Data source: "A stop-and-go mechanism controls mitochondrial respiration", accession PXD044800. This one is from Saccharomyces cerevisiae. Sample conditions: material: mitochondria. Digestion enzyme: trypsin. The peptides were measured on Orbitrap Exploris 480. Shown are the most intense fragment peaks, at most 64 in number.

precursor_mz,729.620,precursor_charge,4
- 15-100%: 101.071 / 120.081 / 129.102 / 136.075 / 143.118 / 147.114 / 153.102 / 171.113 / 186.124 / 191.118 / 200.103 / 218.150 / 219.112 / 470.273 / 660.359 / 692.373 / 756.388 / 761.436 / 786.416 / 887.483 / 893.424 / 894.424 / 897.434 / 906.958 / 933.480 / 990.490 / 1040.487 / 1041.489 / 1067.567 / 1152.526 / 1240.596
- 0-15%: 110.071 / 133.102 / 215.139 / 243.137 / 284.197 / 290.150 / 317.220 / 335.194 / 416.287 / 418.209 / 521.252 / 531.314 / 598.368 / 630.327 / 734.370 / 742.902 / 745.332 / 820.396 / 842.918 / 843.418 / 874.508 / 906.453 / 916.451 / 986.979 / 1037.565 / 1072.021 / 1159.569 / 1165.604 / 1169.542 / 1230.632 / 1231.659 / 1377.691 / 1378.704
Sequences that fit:
- VNGIKEDPFTDQSTAFQYLYKPTPR (90%)
PTMs: none
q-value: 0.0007
Species: Saccharomyces cerevisiae
Precursor neutral mass: 2914.451 Da
Fragment matches: {"101.07": "immonium Q", "120.08": "immonium F", "136.08": "immonium Y", "186.12": "a2", "470.27": "y4", "598.37": "y5", "692.37": "y11++", "742.90": "y12++", "756.39": "b7", "761.44": "y6", "786.42": "y13++", "874.51": "y7", "1037.57": "y8", "1072.02": "y18-NH3++", "1159.57": "b20++"}